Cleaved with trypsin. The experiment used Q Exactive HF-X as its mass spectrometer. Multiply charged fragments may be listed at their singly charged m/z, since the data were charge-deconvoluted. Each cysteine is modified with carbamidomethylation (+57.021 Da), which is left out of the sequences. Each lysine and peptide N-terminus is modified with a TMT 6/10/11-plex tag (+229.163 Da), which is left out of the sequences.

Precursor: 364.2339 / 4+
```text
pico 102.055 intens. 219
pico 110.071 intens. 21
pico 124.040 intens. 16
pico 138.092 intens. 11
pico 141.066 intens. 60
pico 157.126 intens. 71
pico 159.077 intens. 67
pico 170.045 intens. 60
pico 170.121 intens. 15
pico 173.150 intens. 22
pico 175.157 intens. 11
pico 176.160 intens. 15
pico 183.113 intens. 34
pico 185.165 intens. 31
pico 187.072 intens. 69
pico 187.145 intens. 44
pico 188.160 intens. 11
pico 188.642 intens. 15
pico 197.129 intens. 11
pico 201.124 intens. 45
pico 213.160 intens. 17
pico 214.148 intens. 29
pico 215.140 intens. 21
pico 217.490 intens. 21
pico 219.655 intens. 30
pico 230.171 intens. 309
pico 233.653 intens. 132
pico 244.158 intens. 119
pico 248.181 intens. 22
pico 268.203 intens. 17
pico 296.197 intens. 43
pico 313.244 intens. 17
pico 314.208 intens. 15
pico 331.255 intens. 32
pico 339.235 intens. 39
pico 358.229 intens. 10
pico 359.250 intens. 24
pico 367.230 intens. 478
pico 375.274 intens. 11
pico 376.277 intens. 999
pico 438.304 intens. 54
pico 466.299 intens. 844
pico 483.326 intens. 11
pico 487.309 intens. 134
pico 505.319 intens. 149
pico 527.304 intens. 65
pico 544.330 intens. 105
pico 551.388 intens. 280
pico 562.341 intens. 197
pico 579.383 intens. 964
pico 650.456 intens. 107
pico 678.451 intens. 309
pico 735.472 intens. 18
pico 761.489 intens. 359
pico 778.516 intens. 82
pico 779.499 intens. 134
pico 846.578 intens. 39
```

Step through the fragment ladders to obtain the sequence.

Since the precursor at m/z 364.2339 has charge 4+, its neutral mass is 1452.906 Da.

y ladder as read from the C-terminus, with water plus a proton (19.018) as the base:
y1 376.277: +357.259 = K(+229.16)
y2 505.319: +129.042 = E
y3 562.341: +57.022 = G
Taking the last y ion from MH+ leaves 891.57 = a stretch that the mass alone does not identify

b series, N-terminal residue first, counted from a proton (1.007):
b1 367.230: +366.223 = H with the terminal +229.16
b2 466.299: +99.069 = V
b3 579.383: +113.084 = L/I
b4 678.451: +99.068 = V
b5 779.499: +101.048 = T

Across the two ladders, b 779.499 to the complement of y 562.341: 113.08 = L/I

Sequence matched: HVLVTLGEK (theoretical mass 1452.907 Da). The masses do not tell L from I, so that choice is not read from the ladders.

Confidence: 99%
Labelled peaks: 102.06: imm(E), 110.07: imm(H), 159.08: internal GE-28, 183.11: internal VT-18, 185.17: internal VL-28, 187.07: internal GE, 187.15: internal TL-28, 188.64: y(1)^2+, 197.13: internal TL-18, 201.12: internal VT, 213.16: internal VL, 215.14: internal TL, 230.17: intact tag, 233.65: b(2)^2+, 244.16: y(2)-18^2+, 296.20: internal LVT-18, 314.21: internal LVT, 339.24: a(1), 359.25: y(1)-17, 367.23: b(1), 376.28: y(1), 438.30: a(2), 466.30: b(2), 487.31: y(2)-18, 505.32: y(2), 544.33: y(3)-18, 551.39: a(3), 562.34: y(3), 579.38: b(3), 650.46: a(4), 678.45: b(4), 761.49: b(5)-18, 779.50: b(5)